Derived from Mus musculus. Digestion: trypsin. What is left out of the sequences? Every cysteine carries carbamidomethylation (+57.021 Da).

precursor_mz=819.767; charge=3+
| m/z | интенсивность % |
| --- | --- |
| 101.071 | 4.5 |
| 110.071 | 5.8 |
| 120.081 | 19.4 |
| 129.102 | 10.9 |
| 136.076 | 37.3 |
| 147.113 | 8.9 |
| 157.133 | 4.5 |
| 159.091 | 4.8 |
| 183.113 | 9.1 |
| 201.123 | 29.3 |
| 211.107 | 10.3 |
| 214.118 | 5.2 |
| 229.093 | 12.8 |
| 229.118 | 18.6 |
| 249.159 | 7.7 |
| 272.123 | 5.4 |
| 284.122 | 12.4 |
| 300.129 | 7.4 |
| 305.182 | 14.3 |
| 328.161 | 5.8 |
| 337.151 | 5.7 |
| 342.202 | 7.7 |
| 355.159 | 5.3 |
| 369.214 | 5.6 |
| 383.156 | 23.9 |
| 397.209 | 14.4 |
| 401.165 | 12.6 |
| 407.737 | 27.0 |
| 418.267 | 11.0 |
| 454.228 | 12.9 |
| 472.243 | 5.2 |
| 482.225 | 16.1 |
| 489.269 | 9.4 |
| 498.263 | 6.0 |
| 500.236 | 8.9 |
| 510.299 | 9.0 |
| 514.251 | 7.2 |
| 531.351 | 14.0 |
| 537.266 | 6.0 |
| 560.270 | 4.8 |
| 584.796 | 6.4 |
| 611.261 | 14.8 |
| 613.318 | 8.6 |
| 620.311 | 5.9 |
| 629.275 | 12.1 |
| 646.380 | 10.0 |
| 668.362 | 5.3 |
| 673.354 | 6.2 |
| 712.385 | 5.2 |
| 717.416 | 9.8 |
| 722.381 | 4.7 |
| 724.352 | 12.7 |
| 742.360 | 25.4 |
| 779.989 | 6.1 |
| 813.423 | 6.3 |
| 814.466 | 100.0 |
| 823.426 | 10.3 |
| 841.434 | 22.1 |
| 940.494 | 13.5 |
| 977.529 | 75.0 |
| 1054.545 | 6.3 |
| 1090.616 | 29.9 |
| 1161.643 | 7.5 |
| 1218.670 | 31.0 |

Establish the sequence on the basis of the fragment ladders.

From precursor m/z 819.767 and charge 3+, the neutral mass comes to 2456.279 Da.

y ladder from the C-terminus, baseline water + proton = 19.018:
y1 147.113: +128.095 = K
y3 305.182: +158.069 = a mass that would fit A + S, or G + T
y4 418.267: +113.085 = L/I
y5 531.351: +113.084 = L/I
y6 646.380: +115.029 = D
y7 717.416: +71.036 = A
y8 814.466: +97.050 = P
y9 977.529: +163.063 = Y
y10 1090.616: +113.087 = L/I
y11 1161.643: +71.027 = A
y12 1218.670: +57.027 = G
Going from the last y ion to the whole peptide (MH+): 1238.62 = residues not identified by this step

Series: b; read from: N-terminus; start: a proton (1.007):
b2 229.118: +228.111 = a mass that would fit D + L/I, or E + V, or M + P
b4 401.165: +172.047 = a mass that would fit D + G
b5 500.236: +99.071 = V
b6 629.275: +129.039 = E
b7 742.360: +113.085 = L/I
b8 841.434: +99.074 = V
b9 940.494: +99.060 = V
b10 1054.545: +114.051 = N

From b 1054.545, y 1218.670 and the neutral mass: 185.08 = a mass that would fit A + N, or G + Q

That gives [gap 228.111][gap 172.047]VELVVN[gap 185.08]GALYPADLL[gap 158.069]K; these steps do not settle the rest. Each L may be isoleucine.

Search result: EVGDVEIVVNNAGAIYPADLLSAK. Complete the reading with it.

228.111 = EV (calculated 228.111)
172.047 = GD (calculated 172.048)
185.08 = NA (calculated 185.080)
158.069 = SA (calculated 158.069)
Peptide mass: 2456.280 Da (calculated).

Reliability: almost certain, 99%
Matched peaks:
ion	m/z
y1	147.113
y3	305.182
y4	418.267
y5	531.351
y6	646.380
y7	717.416
y8	814.466
y8²⁺	407.737
y9	977.529
y9²⁺	489.269
y10	1090.616
y11	1161.643
y12	1218.670
b2	229.118
b4	401.165
b5	500.236
b6	629.275
b7	742.360
b8	841.434
b9	940.494
b10	1054.545
y1-H2O	129.102
b2-H2O	211.107
b4-H2O	383.156
b5-H2O	482.225
b6-H2O	611.261
b7-H2O	724.352
b8-H2O	823.426
a2	201.123
a5	472.243
VN internal	214.118
NN internal	229.093
VGD internal	272.123
PAD internal	284.122
NNA internal	300.129
VNN internal	328.161
VEI internal	342.202
PADL internal	397.209
imm. Y	136.076